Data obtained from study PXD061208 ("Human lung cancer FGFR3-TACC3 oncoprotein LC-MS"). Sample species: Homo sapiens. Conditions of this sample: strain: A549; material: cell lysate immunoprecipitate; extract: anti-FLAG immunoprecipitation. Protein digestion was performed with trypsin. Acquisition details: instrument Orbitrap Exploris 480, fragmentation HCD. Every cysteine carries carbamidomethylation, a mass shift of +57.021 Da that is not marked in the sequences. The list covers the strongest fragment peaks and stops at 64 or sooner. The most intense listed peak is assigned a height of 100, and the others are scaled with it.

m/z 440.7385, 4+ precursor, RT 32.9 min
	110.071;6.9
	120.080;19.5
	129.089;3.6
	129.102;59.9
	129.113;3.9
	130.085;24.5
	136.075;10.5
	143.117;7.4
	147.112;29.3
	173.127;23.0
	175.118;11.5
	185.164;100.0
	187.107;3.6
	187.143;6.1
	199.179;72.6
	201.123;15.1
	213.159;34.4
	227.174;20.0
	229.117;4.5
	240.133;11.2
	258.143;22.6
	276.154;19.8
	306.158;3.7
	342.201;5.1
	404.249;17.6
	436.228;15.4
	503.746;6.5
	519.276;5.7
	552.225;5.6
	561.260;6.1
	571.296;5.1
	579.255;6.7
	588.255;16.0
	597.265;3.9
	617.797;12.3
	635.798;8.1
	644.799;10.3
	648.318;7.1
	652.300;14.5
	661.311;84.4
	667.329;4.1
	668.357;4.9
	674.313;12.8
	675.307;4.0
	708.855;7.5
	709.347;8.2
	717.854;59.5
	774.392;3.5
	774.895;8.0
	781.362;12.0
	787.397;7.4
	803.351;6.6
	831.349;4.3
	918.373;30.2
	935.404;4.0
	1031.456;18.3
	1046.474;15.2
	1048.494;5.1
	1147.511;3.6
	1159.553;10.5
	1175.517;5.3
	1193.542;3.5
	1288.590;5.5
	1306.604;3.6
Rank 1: VIILSLDRSDEDKEK (confident, 99%)
Modifications: none | Elemental formula: C75H130N20O28 | Calculated monoisotopic mass: 1758.9363 Da | Intensity explained: 67% | Source protein: Eukaryotic translation initiation factor 4 gamma 2 (EIF4G2, P78344) | Protein positions: 585-599 | Taxon: Homo sapiens | Residues the ladder does not order: V1-I2, R8-D10
Peak identities:
	110.071;6.9 ?
	120.080;19.5 ?
	129.089;3.6 ?
	129.102;59.9 y1-H2O
	129.113;3.9 imm(R)
	130.085;24.5 y1-NH3
	136.075;10.5 ?
	143.117;7.4 ?
	147.112;29.3 y1
	173.127;23.0 int LS-CO
	175.118;11.5 ?
	185.164;100.0 a2
	187.107;3.6 ?
	187.143;6.1 ?
	199.179;72.6 int II-CO
	201.123;15.1 int LS
	213.159;34.4 b2
	227.174;20.0 int II
	229.117;4.5 int LD
	240.133;11.2 ?
	258.143;22.6 y2-H2O
	276.154;19.8 y2
	306.158;3.7 ?
	342.201;5.1 ?
	404.249;17.6 y3
	436.228;15.4 ?
	503.746;6.5 y8++
	519.276;5.7 y4
	552.225;5.6 ?
	561.260;6.1 y9++
	571.296;5.1 ?
	579.255;6.7 ?
	588.255;16.0 ?
	597.265;3.9 ?
	617.797;12.3 y10++
	635.798;8.1 ?
	644.799;10.3 ?
	648.318;7.1 y5
	652.300;14.5 y11-H2O++
	661.311;84.4 y11++
	667.329;4.1 ?
	668.357;4.9 ?
	674.313;12.8 ?
	675.307;4.0 ?
	708.855;7.5 y12-H2O++
	709.347;8.2 y12-NH3++
	717.854;59.5 y12++
	774.392;3.5 y13++
	774.895;8.0 ?
	781.362;12.0 ?
	787.397;7.4 ?
	803.351;6.6 ?
	831.349;4.3 ?
	918.373;30.2 ?
	935.404;4.0 ?
	1031.456;18.3 ?
	1046.474;15.2 ?
	1048.494;5.1 ?
	1147.511;3.6 ?
	1159.553;10.5 ?
	1175.517;5.3 ?
	1193.542;3.5 ?
	1288.590;5.5 ?
	1306.604;3.6 ?